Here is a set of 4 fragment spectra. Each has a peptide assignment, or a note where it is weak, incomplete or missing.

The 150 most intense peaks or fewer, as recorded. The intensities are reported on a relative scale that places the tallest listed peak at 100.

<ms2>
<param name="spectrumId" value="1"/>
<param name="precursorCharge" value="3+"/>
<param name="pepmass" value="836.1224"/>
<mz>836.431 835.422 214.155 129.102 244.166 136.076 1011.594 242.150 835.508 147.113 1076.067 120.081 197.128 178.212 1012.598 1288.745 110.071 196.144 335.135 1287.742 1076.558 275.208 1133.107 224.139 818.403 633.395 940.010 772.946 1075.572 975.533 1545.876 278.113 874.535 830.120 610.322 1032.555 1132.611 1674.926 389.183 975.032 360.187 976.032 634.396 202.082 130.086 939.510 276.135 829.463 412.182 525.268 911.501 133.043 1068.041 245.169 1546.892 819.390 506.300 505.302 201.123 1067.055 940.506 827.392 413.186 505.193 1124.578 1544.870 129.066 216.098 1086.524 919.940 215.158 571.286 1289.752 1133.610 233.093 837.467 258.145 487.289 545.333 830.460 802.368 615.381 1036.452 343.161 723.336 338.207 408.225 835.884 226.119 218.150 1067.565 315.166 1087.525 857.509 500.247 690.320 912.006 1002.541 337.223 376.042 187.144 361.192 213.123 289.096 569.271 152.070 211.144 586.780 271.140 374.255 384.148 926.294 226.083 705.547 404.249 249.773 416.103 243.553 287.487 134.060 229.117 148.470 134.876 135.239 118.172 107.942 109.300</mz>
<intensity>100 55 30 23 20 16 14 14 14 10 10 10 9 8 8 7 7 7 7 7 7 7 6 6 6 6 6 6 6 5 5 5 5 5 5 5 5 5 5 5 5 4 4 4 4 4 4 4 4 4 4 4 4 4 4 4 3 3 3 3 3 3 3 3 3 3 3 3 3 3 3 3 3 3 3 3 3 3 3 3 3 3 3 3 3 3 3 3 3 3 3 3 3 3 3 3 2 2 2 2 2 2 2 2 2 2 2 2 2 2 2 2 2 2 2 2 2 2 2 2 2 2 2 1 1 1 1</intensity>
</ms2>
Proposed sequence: QIISNAGFEGSIYIHQIKTEKK with an M+2 precursor (50%); alternatively QIISN[Deamidated]AGFEGSIYIHQIKTEKK with an M+1 precursor (40%)
Annotated peaks (first sequence):
147.113	y1
275.208	y2
404.249	y3
505.302	y4
633.395	y5
874.535	y7
1011.594	y8
506.300	y8^2
1287.742	y10
1544.870	y13
772.946	y13^2
939.510	y16^2
975.032	y17^2
1075.572	y19^2
242.150	b2
129.102	y1-H2O
130.086	y1-NH3
487.289	y4-H2O
615.381	y5-H2O
857.509	y7-NH3
1067.055	y19-NH3^2
224.139	b2-H2O
337.223	b3-H2O
338.207	b3-NH3
610.322	b6-NH3
1086.524	b11-H2O
214.155	a2
129.066	AG internal
201.123	IS internal
202.082	SN internal
258.145	EK internal
276.135	AGF internal
315.166	ISN internal
110.071	H immonium
120.081	F immonium
136.076	Y immonium
215.158	a2 13C
634.396	y5 13C
940.010	y16^2 13C
940.506	y16^2 13C2
975.533	y17^2 13C
976.032	y17^2 13C2
1012.598	y8 13C
1067.565	y19-NH3^2 13C
1076.067	y19^2 13C
1076.558	y19^2 13C2
1087.525	b11-H2O 13C
1288.745	y10 13C
1289.752	y10 13C2
1545.876	y13 13C
1546.892	y13 13C2

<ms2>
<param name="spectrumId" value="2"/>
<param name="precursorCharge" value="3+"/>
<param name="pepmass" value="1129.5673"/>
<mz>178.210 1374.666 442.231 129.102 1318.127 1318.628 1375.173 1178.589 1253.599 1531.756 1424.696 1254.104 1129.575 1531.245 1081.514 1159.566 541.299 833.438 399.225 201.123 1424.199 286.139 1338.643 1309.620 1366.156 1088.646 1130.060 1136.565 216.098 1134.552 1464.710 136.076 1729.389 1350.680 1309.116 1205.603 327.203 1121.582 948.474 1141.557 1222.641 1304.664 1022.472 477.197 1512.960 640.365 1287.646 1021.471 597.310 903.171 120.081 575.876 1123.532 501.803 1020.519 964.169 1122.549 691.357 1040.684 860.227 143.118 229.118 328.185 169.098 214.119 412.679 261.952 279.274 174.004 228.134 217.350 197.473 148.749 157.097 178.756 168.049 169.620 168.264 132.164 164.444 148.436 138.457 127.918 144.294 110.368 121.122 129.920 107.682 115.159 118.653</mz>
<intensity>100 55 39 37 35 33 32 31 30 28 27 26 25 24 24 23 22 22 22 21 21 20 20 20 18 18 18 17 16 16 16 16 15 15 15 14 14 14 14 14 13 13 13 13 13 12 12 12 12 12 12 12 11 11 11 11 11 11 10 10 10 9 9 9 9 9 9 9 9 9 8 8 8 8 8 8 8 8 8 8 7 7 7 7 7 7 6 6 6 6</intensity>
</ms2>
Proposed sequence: none found

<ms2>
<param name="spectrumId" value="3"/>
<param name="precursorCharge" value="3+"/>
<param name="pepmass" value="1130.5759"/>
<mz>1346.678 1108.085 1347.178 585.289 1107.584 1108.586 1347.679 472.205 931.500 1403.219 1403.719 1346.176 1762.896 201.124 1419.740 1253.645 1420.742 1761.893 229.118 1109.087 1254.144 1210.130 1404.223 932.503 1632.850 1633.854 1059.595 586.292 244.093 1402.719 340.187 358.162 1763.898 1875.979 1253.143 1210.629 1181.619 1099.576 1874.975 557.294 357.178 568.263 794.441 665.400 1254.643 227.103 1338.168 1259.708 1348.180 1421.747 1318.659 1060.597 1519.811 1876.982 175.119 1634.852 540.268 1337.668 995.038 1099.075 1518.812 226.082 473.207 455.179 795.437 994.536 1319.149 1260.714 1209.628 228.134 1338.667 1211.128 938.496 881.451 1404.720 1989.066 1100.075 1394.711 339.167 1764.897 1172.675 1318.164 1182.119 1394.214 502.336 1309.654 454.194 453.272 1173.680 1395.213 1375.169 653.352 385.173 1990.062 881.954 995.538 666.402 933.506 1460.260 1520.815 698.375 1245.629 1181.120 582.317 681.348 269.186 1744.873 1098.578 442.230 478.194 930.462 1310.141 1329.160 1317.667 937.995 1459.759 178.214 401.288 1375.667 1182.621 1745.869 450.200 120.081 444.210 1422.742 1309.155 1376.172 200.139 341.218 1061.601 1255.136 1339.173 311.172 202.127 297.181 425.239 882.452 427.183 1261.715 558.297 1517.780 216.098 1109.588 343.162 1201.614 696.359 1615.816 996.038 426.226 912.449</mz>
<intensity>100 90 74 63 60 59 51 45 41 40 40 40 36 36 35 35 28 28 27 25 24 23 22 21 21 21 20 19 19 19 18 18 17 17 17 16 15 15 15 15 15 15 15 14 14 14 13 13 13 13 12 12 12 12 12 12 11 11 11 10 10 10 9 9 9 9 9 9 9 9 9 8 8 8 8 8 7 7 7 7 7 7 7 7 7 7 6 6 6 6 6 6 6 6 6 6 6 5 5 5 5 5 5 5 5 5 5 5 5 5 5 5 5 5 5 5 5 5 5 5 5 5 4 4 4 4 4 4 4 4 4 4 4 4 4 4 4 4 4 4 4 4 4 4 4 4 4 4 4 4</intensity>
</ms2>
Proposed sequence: DIENLIGESGFPELIENVC[Carbamidomethyl]SLKHEYTLIR with an M+1 precursor (99%)
Annotated peaks:
175.119	y1
401.288	y3
502.336	y4
665.400	y5
794.441	y6
931.500	y7
1059.595	y8
1172.675	y9
1259.708	y10
1419.740	y11
1518.812	y12
1632.850	y13
1761.893	y14
881.451	y14^2
1874.975	y15
937.995	y15^2
994.536	y16^2
1107.584	y18^2
1181.120	y19^2
1209.628	y20^2
1253.143	y21^2
1317.667	y22^2
1346.176	y23^2
1402.719	y24^2
229.118	b2
358.162	b3
472.205	b4
585.289	b5
698.375	b6
1615.816	y13-NH3
1744.873	y14-NH3
1098.578	y18-H2O^2
1099.075	y18-NH3^2
1337.668	y23-NH3^2
1394.214	y24-NH3^2
454.194	b4-H2O
455.179	b4-NH3
568.263	b5-NH3
681.348	b6-NH3
201.124	a2
444.210	a4
557.294	a5
200.139	NL-CO internal
216.098	EN-CO internal
226.082	EN-H2O internal
227.103	PE internal
228.134	NL internal
244.093	EN internal
339.167	IEN-H2O internal
340.187	PEL internal
341.218	NLI internal
343.162	ENV internal
357.178	IEN internal
453.272	PELI internal
582.317	PELIE internal
696.359	PELIEN internal
120.081	F immonium
202.127	a2 13C
473.207	b4 13C
558.297	a5 13C
586.292	b5 13C
666.402	y5 13C
795.437	y6 13C
881.954	y14^2 13C
882.452	y14^2 13C2
932.503	y7 13C
933.506	y7 13C2
938.496	y15^2 13C
995.038	y16^2 13C
995.538	y16^2 13C2
996.038	y16^2 13C3
1060.597	y8 13C
1061.601	y8 13C2
1099.576	y18-NH3^2 13C
1100.075	y18-NH3^2 13C2
1108.085	y18^2 13C
1108.586	y18^2 13C2
1109.087	y18^2 13C3
1173.680	y9 13C
1181.619	y19^2 13C
1182.119	y19^2 13C2
1182.621	y19^2 13C3
1210.130	y20^2 13C
1210.629	y20^2 13C2
1211.128	y20^2 13C3
1253.645	y21^2 13C
1254.144	y21^2 13C2
1254.643	y21^2 13C3
1260.714	y10 13C
1261.715	y10 13C2
1318.164	y22^2 13C
1318.659	y22^2 13C2
1319.149	y22^2 13C3
1338.168	y23-NH3^2 13C
1338.667	y23-NH3^2 13C2
1339.173	y23-NH3^2 13C3
1346.678	y23^2 13C
1347.178	y23^2 13C2
1347.679	y23^2 13C3
1394.711	y24-NH3^2 13C
1395.213	y24-NH3^2 13C2
1403.219	y24^2 13C
1403.719	y24^2 13C2
1404.223	y24^2 13C3
1420.742	y11 13C
1421.747	y11 13C2
1422.742	y11 13C3
1519.811	y12 13C
1520.815	y12 13C2
1633.854	y13 13C
1634.852	y13 13C2
1745.869	y14-NH3 13C
1762.896	y14 13C
1763.898	y14 13C2
1764.897	y14 13C3
1875.979	y15 13C
1876.982	y15 13C2

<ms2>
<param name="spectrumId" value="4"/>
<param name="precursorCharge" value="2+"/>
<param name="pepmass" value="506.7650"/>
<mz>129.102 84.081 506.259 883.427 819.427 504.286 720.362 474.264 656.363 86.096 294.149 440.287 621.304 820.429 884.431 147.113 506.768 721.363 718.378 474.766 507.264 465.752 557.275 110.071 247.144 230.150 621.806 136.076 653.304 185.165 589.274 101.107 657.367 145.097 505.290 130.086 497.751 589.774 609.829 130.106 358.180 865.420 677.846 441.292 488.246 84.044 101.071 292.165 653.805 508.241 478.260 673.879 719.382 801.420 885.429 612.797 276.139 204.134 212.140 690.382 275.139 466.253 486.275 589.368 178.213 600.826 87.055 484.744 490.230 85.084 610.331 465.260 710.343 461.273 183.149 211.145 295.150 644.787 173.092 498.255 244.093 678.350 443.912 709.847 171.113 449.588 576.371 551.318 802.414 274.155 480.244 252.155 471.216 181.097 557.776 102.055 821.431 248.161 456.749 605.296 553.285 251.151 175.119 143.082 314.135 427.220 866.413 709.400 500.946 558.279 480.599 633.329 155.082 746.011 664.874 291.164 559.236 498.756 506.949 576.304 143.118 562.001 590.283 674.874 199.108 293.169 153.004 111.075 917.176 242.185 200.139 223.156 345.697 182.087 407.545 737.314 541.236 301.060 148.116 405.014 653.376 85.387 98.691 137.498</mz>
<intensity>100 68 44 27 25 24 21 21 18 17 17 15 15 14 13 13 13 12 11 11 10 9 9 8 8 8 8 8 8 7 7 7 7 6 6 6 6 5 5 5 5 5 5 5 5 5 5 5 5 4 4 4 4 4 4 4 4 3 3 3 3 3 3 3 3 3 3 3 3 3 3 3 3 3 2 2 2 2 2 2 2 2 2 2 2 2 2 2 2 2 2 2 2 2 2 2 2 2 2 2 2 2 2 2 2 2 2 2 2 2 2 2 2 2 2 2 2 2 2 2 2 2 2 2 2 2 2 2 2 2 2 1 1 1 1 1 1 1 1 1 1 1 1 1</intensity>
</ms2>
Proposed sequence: KYSEPIM[Oxidation]K with an M+1 precursor (99%)
Annotated peaks:
147.113	y1
294.149	y2
504.286	y4
633.329	y5
720.362	y6
883.427	y7
292.165	b2
605.296	b5
718.378	b6
865.420	b7
129.102	y1-H2O
130.086	y1-NH3
230.150	y2-CH4SO
276.139	y2-H2O
440.287	y4-CH4SO
486.275	y4-H2O
656.363	y6-CH4SO
819.427	y7-CH4SO
274.155	b2-H2O
275.139	b2-NH3
490.230	b4-H2O
801.420	b7-CH4SO
101.107	a1
690.382	a6
474.264	parent-CH4SO^2
497.751	parent-NH3^2
506.259	parent^2
314.135	SEP internal
358.180	PIM[Oxidation] internal
427.220	SEPI internal
84.044	E-H2O immonium
84.081	K-NH3 immonium
86.096	L/I immonium
102.055	E immonium
136.076	Y immonium
85.084	K-NH3 immonium 13C
130.106	y1-H2O 13C
148.116	y1 13C
293.169	b2 13C
295.150	y2 13C
441.292	y4-CH4SO 13C
474.766	parent-CH4SO^2 13C
498.255	parent-NH3^2 13C
498.756	parent-NH3^2 13C2
505.290	y4 13C
506.768	parent^2 13C
507.264	parent^2 13C2
657.367	y6-CH4SO 13C
719.382	b6 13C
721.363	y6 13C
802.414	b7-CH4SO 13C
820.429	y7-CH4SO 13C
821.431	y7-CH4SO 13C2
866.413	b7 13C
884.431	y7 13C
885.429	y7 13C2

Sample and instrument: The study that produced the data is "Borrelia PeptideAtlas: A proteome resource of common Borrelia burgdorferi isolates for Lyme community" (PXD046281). Source organism: Borreliella burgdorferi. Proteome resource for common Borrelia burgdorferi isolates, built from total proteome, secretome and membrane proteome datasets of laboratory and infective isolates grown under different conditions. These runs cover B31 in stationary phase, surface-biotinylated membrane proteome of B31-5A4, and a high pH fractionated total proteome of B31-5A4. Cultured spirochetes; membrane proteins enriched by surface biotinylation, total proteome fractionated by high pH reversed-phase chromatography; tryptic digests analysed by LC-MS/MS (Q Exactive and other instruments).